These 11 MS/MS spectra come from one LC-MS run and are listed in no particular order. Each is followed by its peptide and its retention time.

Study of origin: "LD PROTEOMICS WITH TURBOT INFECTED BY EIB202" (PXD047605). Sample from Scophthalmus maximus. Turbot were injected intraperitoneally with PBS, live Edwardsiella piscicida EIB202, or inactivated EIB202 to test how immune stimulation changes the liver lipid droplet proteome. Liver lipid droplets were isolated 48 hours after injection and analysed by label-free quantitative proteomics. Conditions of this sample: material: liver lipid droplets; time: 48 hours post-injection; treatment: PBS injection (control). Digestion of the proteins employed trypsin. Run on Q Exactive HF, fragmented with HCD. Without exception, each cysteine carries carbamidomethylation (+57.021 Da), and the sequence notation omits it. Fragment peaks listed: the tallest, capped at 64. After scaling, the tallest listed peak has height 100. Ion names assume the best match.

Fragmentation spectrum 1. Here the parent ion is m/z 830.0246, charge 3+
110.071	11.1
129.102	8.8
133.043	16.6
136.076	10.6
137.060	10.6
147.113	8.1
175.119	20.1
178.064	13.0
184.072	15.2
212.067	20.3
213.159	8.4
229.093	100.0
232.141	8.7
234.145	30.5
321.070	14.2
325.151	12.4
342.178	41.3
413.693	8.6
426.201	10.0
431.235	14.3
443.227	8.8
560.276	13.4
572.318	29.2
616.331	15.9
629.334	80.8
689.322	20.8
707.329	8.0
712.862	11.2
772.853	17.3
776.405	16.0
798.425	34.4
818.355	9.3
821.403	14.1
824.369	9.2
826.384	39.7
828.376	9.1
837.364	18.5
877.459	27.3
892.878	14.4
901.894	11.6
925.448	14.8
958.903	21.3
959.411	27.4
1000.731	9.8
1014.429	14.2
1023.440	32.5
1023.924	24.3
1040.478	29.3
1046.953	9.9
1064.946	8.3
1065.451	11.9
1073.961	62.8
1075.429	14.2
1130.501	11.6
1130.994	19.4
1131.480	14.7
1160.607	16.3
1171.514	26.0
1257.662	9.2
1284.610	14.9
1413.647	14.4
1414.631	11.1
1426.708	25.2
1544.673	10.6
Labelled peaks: immonium H = 110.071, y_1+ = 175.119, b_2-NH3+ = 212.067, b_2+ = 229.093, b_3-NH3+ = 325.151, b_3+ = 342.178, y_7++ = 413.693, b_4-NH3+ = 426.201, y_4+ = 431.235, b_4+ = 443.227, y_5+ = 560.276, y_6+ = 689.322, y_12++ = 707.329, y_13++ = 772.853, p-NH3+++ = 824.369, y_7+ = 826.384, y_14-H2O++ = 828.376, y_14++ = 837.364, y_15-NH3++ = 892.878, y_8+ = 925.448, y_16++ = 958.903, y_16++ isotope = 959.411, y_17-H2O++ = 1014.429, y_17++ = 1023.440, y_9+ = 1040.478, y_18-H2O++ = 1064.946, y_18-NH3++ = 1065.451, y_18++ = 1073.961, b_9+ = 1075.429, y_19++ = 1130.501, y_19++ isotope = 1130.994, y_10+ = 1171.514, y_11+ = 1284.610, y_12+ = 1413.647, y_13+ = 1544.673
Possible sequences: {"NNLTEDQEMELMDVHEEGAQR": "90%"}
RT: 33.8 min

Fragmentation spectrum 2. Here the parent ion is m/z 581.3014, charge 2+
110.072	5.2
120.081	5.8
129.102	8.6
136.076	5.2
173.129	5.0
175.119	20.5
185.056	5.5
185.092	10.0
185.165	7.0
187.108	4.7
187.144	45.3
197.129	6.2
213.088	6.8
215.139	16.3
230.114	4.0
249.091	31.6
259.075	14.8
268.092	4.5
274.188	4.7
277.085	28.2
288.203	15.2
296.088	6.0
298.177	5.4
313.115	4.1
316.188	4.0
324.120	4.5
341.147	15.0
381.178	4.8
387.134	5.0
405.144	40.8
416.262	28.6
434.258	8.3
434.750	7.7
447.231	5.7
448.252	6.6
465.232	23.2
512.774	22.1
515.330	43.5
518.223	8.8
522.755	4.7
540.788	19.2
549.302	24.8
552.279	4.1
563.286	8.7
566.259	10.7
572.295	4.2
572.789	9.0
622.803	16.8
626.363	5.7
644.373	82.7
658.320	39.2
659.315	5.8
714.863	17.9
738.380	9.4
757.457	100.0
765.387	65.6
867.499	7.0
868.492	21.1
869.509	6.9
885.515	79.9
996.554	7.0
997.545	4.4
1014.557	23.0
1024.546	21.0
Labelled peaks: y_1+ = 175.119, b_2-CH4SO+ = 213.088, a_2+ = 249.091, b_2-H2O+ = 259.075, b_2+ = 277.085, y_2+ = 288.203, b_3-CH4SO+ = 341.147, b_3-H2O+ = 387.134, b_3+ = 405.144, y_3+ = 416.262, y_7-H2O++ = 434.258, y_7-NH3++ = 434.750, y_4+ = 515.330, b_4+ = 518.223, p-CH4SO++ = 549.302, p-H2O++ = 572.295, p-NH3++ = 572.789, y_5-H2O+ = 626.363, y_5+ = 644.373, y_6+ = 757.457, y_7-H2O+ = 867.499, y_7-NH3+ = 868.492, y_7+ = 885.515, y_8-H2O+ = 996.554, y_8+ = 1014.557
Possible sequences: {"M(ox)EQLEVQLR": "99%"}
RT: 25.4 min

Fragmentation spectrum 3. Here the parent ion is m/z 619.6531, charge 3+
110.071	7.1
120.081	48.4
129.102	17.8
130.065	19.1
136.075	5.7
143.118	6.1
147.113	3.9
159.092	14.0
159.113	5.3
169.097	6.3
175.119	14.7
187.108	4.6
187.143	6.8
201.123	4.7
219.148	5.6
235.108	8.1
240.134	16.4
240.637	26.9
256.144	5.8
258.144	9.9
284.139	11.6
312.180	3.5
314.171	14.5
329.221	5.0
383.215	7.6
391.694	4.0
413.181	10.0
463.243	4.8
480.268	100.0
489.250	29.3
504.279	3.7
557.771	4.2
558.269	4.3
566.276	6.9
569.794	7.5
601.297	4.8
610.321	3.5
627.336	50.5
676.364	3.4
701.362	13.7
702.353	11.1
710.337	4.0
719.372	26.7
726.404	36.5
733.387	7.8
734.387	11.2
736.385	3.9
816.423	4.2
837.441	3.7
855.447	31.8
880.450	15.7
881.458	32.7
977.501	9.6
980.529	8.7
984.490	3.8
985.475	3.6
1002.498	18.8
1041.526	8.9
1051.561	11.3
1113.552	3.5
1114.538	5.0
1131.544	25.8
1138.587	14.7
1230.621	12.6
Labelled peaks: immonium H = 110.071, immonium F = 120.081, immonium W = 159.092, int(PA) = 169.097, y_1+ = 175.119, y_4++ = 240.637, int(PW-CO) = 256.144, int(PW) = 284.139, y_2+ = 312.180, y_5++ = 314.171, y_3+ = 383.215, int(PWE) = 413.181, y_4-NH3+ = 463.243, y_4+ = 480.268, b_4+ = 504.279, b_9++ = 566.276, y_9++ = 569.794, b_5-NH3+ = 601.297, y_5+ = 627.336, b_6-H2O+ = 701.362, b_6+ = 719.372, y_6+ = 726.404, b_7+ = 816.423, y_7-H2O+ = 837.441, y_7+ = 855.447, b_8-H2O+ = 984.490, b_8-NH3+ = 985.475, b_8+ = 1002.498, y_8+ = 1041.526, b_9+ = 1131.544, y_9+ = 1138.587, b_10+ = 1230.621
Possible sequences: {"KFDLNTPWEVFPAHR": "99%"}
Likely also present: VSAVFGWEITK, charge 2, m/z 618.83; its peaks: y_1+ = 147.113, b_2+ = 187.108, b_3+ = 258.144, y_5+ = 676.364, y_6+ = 733.387, y_7+ = 880.450
RT: 53.9 min

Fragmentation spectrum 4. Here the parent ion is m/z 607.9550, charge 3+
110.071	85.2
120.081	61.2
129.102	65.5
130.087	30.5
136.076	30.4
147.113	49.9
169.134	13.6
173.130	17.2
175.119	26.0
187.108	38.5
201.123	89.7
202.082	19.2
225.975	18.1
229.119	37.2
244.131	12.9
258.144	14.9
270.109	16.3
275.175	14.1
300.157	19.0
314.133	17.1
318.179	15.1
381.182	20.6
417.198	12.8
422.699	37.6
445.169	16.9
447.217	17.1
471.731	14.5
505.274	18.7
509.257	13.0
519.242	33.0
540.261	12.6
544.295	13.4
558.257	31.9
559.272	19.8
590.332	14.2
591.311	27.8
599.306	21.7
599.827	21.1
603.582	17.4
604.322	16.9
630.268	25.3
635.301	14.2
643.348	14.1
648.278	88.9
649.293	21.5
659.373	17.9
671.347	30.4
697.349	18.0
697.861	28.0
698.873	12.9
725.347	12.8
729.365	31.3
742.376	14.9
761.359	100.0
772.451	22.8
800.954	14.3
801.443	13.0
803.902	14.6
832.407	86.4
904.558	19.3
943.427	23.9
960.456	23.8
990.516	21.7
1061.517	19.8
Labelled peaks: y_1-H2O+ = 129.102, y_1-NH3+ = 130.087, y_1+ = 147.113, a_2+ = 201.123, b_2+ = 229.119, y_2-NH3+ = 258.144, y_2+ = 275.175, b_3+ = 300.157, y_6++ = 381.182, y_8-H2O++ = 471.731, y_4+ = 519.242, b_6-H2O+ = 630.268, b_6+ = 648.278, b_7-CH4SO+ = 697.349, b_7+ = 761.359, y_7+ = 832.407, y_8-NH3+ = 943.427, y_8+ = 960.456, y_9+ = 1061.517
Possible sequences: {"DLAM(ox)SNLTQAIEDEQK": "99%"}
RT: 40.8 min

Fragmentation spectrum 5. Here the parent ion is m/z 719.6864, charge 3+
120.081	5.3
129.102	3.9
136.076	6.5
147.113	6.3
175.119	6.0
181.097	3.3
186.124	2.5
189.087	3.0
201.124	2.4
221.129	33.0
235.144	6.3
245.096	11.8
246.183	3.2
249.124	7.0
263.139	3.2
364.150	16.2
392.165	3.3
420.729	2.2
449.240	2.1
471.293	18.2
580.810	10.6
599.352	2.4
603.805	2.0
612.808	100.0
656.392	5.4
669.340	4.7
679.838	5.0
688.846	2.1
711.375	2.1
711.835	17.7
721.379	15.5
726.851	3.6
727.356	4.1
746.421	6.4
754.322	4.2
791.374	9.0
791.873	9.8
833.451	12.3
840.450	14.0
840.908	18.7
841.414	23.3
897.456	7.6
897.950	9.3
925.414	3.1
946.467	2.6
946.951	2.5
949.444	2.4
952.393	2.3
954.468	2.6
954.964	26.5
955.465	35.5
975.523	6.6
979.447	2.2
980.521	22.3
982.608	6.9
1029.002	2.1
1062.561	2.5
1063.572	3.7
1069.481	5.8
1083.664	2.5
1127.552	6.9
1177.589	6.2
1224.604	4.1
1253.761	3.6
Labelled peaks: immonium F = 120.081, y_1+ = 175.119, a_2+ = 221.129, b_2+ = 249.124, b_3+ = 364.150, y_7++ = 420.729, y_11++ = 669.340, y_12++ = 726.851, y_12++ isotope = 727.356, y_13++ = 791.374, y_13++ isotope = 791.873, y_7+ = 840.450, y_14++ = 840.908, y_14++ isotope = 841.414, y_15++ = 897.456, y_15++ isotope = 897.950, y_16++ = 954.964, y_8+ = 955.465
Possible sequences: {"TFDIVEDRPEDPFGNHLR": "99%"}
RT: 43.1 min

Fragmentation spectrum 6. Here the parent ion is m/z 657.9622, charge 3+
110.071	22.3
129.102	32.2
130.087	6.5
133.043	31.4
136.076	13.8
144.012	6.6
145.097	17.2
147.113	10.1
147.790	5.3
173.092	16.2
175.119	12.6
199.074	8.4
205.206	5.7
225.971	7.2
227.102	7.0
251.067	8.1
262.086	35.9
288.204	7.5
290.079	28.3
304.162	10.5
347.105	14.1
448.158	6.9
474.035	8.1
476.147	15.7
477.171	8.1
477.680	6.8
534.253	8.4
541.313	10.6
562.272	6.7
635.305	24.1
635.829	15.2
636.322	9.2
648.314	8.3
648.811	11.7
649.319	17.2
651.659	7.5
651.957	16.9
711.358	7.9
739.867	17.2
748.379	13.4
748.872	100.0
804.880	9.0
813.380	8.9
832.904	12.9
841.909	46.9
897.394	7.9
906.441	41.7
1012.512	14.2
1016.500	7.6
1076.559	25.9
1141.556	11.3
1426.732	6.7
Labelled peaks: immonium H = 110.071, a_1+ = 133.043, y_1+ = 175.119, int(EP) = 227.102, a_2+ = 262.086, b_2+ = 290.079, y_2+ = 304.162, b_3+ = 347.105, b_4+ = 476.147, b_9++ = 477.171, y_4+ = 534.253, y_5+ = 635.305, y_12++ = 635.829, p-H2O+++ = 651.957, y_14-H2O++ = 739.867, y_6+ = 748.379, y_14++ = 748.872, y_15-NH3++ = 804.880, y_15++ = 813.380, y_16-H2O++ = 832.904, y_16++ = 841.909, y_8+ = 906.441, y_10+ = 1076.559
Possible sequences: {"CEGEPEGHGLSALTTEER": "99%"}
RT: 18.9 min

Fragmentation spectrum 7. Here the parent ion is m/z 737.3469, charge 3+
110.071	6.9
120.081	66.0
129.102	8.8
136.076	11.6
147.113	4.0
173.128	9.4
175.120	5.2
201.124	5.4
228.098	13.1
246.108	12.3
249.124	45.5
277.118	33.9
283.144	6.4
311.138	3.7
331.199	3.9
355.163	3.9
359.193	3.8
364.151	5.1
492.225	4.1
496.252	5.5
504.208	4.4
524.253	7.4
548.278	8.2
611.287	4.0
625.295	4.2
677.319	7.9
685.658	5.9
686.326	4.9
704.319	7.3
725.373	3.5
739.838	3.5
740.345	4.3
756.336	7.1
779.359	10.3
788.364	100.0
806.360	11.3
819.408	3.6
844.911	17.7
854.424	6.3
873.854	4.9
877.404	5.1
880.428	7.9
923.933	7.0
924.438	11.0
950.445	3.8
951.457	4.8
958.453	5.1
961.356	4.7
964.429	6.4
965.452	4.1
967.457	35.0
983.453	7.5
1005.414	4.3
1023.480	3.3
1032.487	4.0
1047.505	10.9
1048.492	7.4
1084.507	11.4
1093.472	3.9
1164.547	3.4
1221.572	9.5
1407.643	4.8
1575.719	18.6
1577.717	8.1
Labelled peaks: immonium H = 110.071, immonium F = 120.081, immonium Y = 136.076, y_1+ = 175.120, int(SSA-H2O) = 228.098, int(SSA) = 246.108, a_2+ = 249.124, b_2+ = 277.118, int(PAGE) = 355.163, int(SSAL) = 359.193, b_3+ = 364.151, y_4+ = 496.252, b_5-H2O+ = 504.208, y_10++ = 611.287, y_5+ = 625.295, y_12++ = 704.319, y_13++ = 739.838, y_13++ isotope = 740.345, y_6+ = 756.336, y_14-H2O++ = 779.359, y_14++ = 788.364, y_15++ = 844.911, y_16++ = 880.428, y_17++ = 923.933, y_17++ isotope = 924.438, y_18-H2O++ = 958.453, y_8-H2O+ = 965.452, y_18++ = 967.457, y_8+ = 983.453, y_9+ = 1084.507, y_10+ = 1221.572, y_12+ = 1407.643, y_14+ = 1575.719
Possible sequences: {"FESSALPAGEHTNLMEYASR": "99%"}
Likely also present: EKEPWTEFAESAEEGNTTR, charge 3, m/z 737.67; its peaks: y_5+ = 548.278, y_6+ = 677.319, y_7+ = 806.360, y_8+ = 877.404, y_9+ = 964.429, y_10+ = 1093.472
RT: 38.2 min

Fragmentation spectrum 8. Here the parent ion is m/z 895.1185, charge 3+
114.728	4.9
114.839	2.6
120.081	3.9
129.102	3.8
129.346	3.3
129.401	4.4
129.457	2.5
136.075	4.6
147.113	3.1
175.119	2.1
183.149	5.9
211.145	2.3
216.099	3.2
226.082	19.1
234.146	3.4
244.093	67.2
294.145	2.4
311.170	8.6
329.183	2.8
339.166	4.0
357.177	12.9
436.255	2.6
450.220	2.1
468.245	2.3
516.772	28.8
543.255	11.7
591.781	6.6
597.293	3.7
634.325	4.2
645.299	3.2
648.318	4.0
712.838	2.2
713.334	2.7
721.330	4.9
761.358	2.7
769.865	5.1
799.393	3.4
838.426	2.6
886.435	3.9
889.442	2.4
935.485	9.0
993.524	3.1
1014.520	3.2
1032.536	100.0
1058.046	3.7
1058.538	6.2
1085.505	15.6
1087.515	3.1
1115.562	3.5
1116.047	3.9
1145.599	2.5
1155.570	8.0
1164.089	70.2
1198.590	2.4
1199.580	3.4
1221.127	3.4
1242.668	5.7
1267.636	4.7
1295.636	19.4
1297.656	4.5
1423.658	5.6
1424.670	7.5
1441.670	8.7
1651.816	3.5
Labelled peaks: immonium F = 120.081, y_1-H2O+ = 129.102, y_1+ = 147.113, int(IP-CO) = 183.149, int(IP) = 211.145, a_2+ = 216.099, b_2-H2O+ = 226.082, y_2+ = 234.146, b_2+ = 244.093, a_3+ = 329.183, b_3-H2O+ = 339.166, b_3+ = 357.177, int(LPPQ) = 436.255, y_4+ = 450.220, y_8++ = 468.245, y_9++ = 516.772, y_5+ = 597.293, int(PDEFR) = 645.299, b_14-NH3++ = 761.358, b_14++ = 769.865, y_7+ = 838.426, p-NH3+++ = 889.442, y_8+ = 935.485, y_18++ = 993.524, y_9-H2O+ = 1014.520, y_9+ = 1032.536, y_19++ = 1058.046, y_19++ isotope = 1058.538, y_20++ = 1115.562, y_21-NH3++ = 1155.570, y_21++ = 1164.089, y_11+ = 1242.668, b_13-H2O+ = 1423.658, b_13-H2O+ isotope = 1424.670, b_13+ = 1441.670, b_15+ = 1651.816
Possible sequences: {"ENIPDEFRPATGNPLPPQIFSESK": "99%"}
RT: 58.2 min

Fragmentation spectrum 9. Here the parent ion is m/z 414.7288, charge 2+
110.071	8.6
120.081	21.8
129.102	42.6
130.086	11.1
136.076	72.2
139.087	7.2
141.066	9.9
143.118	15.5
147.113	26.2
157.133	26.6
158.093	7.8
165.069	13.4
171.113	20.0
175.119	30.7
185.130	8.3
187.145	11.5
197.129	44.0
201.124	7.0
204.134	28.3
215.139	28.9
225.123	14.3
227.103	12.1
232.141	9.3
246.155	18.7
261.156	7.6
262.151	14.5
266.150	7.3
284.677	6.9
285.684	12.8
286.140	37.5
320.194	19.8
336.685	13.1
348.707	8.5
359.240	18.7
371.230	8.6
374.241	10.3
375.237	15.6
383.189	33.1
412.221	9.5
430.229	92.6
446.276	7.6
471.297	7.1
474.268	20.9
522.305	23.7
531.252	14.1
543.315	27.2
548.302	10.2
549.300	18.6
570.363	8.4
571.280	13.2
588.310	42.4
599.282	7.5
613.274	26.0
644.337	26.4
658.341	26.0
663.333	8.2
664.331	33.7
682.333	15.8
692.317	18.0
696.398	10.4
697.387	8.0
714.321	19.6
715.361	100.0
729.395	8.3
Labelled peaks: y_1-H2O+ = 129.102, y_1-NH3+ = 130.086, a_2+ = 143.118, y_1+ = 147.113, b_2+ = 171.113, y_2+ = 204.134, b_3+ = 286.140, y_4-H2O+ = 412.221, y_4+ = 430.229, y_5+ = 543.315, y_6+ = 658.341, b_7-H2O+ = 664.331, y_7+ = 715.361
Possible sequences: {"LGDIPEGK": "99%"}
RT: 11.0 min

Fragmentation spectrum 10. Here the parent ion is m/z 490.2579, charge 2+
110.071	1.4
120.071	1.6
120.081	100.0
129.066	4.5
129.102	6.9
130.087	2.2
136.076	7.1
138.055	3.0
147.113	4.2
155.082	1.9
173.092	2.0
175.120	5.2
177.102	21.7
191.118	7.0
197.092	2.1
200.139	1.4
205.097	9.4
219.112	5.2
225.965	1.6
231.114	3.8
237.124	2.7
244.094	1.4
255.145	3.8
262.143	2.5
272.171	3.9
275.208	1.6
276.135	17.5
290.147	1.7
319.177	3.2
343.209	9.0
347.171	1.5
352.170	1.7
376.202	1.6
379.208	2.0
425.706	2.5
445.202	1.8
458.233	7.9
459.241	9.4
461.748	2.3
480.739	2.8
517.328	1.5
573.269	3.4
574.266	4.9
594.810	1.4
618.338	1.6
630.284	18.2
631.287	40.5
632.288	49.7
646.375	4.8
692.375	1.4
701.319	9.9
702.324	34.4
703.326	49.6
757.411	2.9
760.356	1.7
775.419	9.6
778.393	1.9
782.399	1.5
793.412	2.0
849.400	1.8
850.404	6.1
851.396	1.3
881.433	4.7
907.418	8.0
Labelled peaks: immonium F = 120.081, y_1-H2O+ = 129.102, y_1-NH3+ = 130.087, y_1+ = 147.113, a_2+ = 177.102, b_2+ = 205.097, y_2+ = 275.208, y_6-H2O++ = 379.208, y_7++ = 461.748, y_4+ = 517.328, y_5+ = 646.375, y_6-H2O+ = 757.411, y_6+ = 775.419
Possible sequences: {"GFEEEIKK": "99%"}
RT: 9.1 min

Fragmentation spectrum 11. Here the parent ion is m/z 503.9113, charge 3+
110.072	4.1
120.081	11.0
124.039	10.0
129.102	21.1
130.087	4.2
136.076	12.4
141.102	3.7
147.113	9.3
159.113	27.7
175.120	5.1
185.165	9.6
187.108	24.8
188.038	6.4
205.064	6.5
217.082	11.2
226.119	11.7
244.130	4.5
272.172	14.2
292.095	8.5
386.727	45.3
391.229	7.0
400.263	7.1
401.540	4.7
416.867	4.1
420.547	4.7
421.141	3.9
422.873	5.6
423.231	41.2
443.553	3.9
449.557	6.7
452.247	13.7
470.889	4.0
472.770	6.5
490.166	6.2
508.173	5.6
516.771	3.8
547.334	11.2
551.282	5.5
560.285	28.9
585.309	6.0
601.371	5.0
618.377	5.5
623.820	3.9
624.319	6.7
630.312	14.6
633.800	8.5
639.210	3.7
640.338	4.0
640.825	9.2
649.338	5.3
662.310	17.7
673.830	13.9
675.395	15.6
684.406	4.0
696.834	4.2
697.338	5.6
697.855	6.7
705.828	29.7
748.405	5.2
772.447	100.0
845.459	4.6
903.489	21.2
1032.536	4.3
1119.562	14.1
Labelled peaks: immonium F = 120.081, a_2+ = 159.113, y_1+ = 175.120, b_2+ = 187.108, int(GM(ox)) = 205.064, int(SE) = 217.082, b_3-H2O+ = 226.119, b_3+ = 244.130, y_2+ = 272.172, int(SGM(ox)) = 292.095, y_7++ = 386.727, y_3+ = 400.263, int(GM(ox)SE) = 421.141, y_11+++ = 422.873, y_8++ = 452.247, y_13+++ = 470.889, y_9++ = 516.771, y_4+ = 547.334, y_10-H2O++ = 551.282, y_10++ = 560.285, y_5+ = 618.377, y_12-CH4SO++ = 630.312, y_11++ = 633.800, y_12++ = 662.310, y_13-CH4SO++ = 673.830, y_6+ = 675.395, y_13++ = 705.828, y_7+ = 772.447, y_8+ = 903.489, y_9+ = 1032.536, y_10+ = 1119.562
Possible sequences: {"VSGM(ox)SEMPGAFKPR": "99%"}
RT: 16.0 min